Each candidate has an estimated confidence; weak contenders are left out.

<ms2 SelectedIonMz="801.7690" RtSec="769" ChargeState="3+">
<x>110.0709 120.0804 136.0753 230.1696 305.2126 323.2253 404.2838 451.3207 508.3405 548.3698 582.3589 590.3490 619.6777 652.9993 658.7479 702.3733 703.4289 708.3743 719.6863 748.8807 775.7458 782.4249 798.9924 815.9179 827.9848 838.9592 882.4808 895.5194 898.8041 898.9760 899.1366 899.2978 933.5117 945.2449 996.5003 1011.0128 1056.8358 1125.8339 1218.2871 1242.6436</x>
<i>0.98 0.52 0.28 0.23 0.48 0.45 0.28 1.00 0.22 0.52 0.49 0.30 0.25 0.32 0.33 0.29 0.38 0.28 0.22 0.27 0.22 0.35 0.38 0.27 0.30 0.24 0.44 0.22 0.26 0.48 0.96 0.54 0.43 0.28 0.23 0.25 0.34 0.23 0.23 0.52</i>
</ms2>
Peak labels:
m/z 120.0804: F immonium
m/z 305.2126: whole tag
m/z 404.2838: b1
m/z 451.3207: y1
m/z 582.3589: y2
m/z 590.3490: b3
m/z 703.4289: b4
m/z 882.4808: y4
m/z 898.9760: y12-NH3^2
Sequences that fit:
* (+304.21)-VEGLTFQQNSLNWMK(+304.21)	high
Modified residues: a TMTpro tag on the N-terminus and a TMTpro tag on K15
Molecular formula: C96[13C]14H173N23[15N]4O30S
Theoretical neutral mass: 2402.2913 Da
Matched intensity: 29%
Source protein: Angiotensinogen (AGT, P01019)

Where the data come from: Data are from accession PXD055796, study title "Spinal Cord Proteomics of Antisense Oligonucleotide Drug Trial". The material is from Homo sapiens. Digestion protease: trypsin. Spectra were acquired by HCD fragmentation; the instrument was Orbitrap Astral.